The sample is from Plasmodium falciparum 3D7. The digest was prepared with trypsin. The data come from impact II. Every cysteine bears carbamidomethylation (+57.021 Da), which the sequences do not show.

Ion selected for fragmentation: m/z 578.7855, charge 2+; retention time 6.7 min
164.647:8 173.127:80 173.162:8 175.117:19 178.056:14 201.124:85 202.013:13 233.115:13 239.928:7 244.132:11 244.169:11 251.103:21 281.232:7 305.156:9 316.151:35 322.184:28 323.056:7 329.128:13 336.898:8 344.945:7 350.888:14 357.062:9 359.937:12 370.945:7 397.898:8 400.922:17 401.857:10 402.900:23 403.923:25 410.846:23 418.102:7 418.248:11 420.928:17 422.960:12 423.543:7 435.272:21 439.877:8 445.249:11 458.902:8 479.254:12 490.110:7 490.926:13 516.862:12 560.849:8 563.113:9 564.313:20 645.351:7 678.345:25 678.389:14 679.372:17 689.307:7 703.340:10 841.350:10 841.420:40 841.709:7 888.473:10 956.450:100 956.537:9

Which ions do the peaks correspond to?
{"a2": 173.13, "y1": 175.12, "b2": 201.12, "b3": 316.15, "y2": 322.18, "y3-NH3": 418.25, "y3": 435.27, "y4": 564.31, "y6": 841.42, "y7": 956.45}

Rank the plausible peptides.
SLDYNEIFR
Confidence: almost certain, 99%

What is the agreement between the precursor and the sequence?
The calculated m/z is 578.7853, so the error is +0.4 ppm.

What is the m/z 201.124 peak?
m/z 201.124 is labelled b2, which refers to the first 2 residues (SL), charge 1+.